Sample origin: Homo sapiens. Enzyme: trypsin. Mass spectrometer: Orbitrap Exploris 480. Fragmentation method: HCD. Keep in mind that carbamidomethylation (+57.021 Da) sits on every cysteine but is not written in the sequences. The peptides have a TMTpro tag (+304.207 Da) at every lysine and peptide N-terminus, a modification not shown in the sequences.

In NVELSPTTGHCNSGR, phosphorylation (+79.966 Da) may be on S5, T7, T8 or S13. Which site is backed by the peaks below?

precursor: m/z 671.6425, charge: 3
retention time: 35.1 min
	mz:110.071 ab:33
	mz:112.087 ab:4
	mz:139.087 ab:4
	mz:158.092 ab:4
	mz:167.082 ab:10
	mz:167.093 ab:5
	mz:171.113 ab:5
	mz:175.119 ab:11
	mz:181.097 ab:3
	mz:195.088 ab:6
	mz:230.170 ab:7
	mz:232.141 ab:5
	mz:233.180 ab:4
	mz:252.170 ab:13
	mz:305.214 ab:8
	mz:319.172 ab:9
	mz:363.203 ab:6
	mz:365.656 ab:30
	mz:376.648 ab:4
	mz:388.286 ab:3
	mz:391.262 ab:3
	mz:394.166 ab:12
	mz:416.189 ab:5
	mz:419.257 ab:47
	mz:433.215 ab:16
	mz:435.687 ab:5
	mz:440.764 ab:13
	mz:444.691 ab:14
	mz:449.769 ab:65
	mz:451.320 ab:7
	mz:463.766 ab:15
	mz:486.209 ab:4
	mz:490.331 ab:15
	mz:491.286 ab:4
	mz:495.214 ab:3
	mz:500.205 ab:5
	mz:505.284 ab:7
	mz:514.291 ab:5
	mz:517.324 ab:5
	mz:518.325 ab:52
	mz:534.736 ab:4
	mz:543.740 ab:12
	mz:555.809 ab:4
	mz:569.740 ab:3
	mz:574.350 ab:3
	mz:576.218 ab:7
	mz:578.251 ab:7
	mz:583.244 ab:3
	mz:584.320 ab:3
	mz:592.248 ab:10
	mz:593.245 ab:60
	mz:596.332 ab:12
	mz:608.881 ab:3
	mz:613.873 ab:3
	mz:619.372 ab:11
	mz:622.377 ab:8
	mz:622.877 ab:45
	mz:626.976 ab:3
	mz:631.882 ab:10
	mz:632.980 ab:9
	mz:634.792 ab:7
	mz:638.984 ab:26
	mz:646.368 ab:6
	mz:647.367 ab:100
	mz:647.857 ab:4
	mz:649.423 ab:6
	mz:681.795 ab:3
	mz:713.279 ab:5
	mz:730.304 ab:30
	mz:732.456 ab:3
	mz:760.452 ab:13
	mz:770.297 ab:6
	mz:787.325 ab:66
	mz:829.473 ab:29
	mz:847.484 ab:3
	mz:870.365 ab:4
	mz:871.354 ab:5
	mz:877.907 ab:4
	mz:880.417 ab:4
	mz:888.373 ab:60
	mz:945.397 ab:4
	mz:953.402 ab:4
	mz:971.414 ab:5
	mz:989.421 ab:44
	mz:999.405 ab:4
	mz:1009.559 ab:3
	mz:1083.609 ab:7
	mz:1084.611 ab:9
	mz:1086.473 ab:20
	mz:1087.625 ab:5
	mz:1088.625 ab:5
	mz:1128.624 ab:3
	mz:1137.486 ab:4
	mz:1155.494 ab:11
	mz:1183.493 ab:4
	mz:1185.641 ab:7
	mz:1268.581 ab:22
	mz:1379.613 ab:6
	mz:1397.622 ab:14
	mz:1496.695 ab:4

The assignment to S5 agrees with y(10)²⁺ at 543.740, y(9) at 989.421 and y(10) at 1086.473, while the assignment to T7 does not. Modification at S5 explains y(8) at 888.373, y(9) at 989.421 and y(10) at 1086.473; modification at T8 does not. S5 accounts for y(5) at 593.245, y(7) at 787.325 and y(8) at 888.373, which S13 cannot do. The modification sits at S5, so the peptide is NVELS(ph)PTTGHCNSGR.

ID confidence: 99%
Assigned peaks:
- imm. H, 110.071
- imm. R-NH3, 112.087
- y(1)-NH3, 158.092
- int(GH-CO), 167.093
- y(1), 175.119
- int(GH), 195.088
- y(2), 232.141
- cleaved tag, 305.214
- y(3), 319.172
- y(6)²⁺, 365.656
- a(1), 391.262
- y(7)²⁺, 394.166
- y(4)-NH3, 416.189
- b(1), 419.257
- y(4), 433.215
- y(8)-H2O²⁺, 435.687
- y(8)²⁺, 444.691
- y(9)-H2O²⁺, 486.209
- a(2), 490.331
- y(9)²⁺, 495.214
- b(2), 518.325
- y(10)-H2O²⁺, 534.736
- y(10)²⁺, 543.740
- y(5)-NH3, 576.218
- y(11)-H3PO4²⁺, 578.251
- y(5), 593.245
- a(3), 619.372
- y(12)-H3PO4²⁺, 634.792
- precursor-H3PO4³⁺, 638.984
- b(3), 647.367
- y(6)-NH3, 713.279
- y(6), 730.304
- a(4), 732.456
- b(4), 760.452
- y(7)-NH3, 770.297
- y(7), 787.325
- b(5)-H3PO4, 829.473
- y(8)-H2O, 870.365
- y(8)-NH3, 871.354
- y(8), 888.373
- y(9)-H2O, 971.414
- y(9), 989.421
- y(10), 1086.473
- b(8)-H3PO4, 1128.624
- y(11)-H3PO4, 1155.494
- b(9)-H3PO4, 1185.641
- y(12)-H3PO4, 1268.581
- y(13)-H3PO4, 1397.622
- y(14)-H3PO4, 1496.695